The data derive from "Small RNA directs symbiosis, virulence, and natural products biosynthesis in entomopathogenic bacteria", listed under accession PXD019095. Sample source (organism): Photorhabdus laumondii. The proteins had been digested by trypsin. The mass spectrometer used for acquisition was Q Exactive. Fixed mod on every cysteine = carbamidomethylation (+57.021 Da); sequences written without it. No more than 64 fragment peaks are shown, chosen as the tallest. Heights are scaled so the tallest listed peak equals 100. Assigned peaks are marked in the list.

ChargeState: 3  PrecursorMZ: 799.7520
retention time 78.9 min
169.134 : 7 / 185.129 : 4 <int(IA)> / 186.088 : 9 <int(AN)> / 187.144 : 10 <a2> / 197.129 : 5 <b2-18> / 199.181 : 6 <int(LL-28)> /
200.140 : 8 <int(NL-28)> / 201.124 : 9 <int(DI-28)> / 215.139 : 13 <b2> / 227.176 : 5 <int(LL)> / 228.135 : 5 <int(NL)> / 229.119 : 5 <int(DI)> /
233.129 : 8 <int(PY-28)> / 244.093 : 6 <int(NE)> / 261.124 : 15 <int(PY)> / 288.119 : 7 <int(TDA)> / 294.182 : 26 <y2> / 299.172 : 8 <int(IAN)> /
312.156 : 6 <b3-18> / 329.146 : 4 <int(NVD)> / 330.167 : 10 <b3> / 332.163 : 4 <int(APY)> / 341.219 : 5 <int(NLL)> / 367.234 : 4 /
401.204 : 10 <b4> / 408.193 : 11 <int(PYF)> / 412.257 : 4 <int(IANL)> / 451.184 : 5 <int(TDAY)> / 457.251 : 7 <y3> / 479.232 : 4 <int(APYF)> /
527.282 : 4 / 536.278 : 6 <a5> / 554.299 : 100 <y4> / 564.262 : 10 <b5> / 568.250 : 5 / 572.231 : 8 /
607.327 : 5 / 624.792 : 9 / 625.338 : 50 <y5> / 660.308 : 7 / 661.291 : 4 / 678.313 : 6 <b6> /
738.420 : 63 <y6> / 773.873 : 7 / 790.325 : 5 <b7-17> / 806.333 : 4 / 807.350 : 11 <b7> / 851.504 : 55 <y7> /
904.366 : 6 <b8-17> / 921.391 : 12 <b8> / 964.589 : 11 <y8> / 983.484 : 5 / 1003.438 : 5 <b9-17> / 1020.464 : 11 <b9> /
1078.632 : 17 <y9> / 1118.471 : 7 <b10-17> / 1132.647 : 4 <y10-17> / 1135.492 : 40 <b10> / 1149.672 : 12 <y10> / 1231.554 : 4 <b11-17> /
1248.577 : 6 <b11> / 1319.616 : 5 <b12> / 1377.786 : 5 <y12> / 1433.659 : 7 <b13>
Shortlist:
1. ITDAYNENVDIANLLLAPYFK, 99%
Mods: none; Calculated mass: 2396.2264 Da; Bonds covered: 18 of 20; Protein: 6-phosphogluconate dehydrogenase, decarboxylating (gndA, A0A6L9JIG6); Position in protein: 374-394; Organism: Photorhabdus laumondii; Neutral mass: 2396.234 Da; Residues whose order the peaks leave open: I1-T2, F20-K21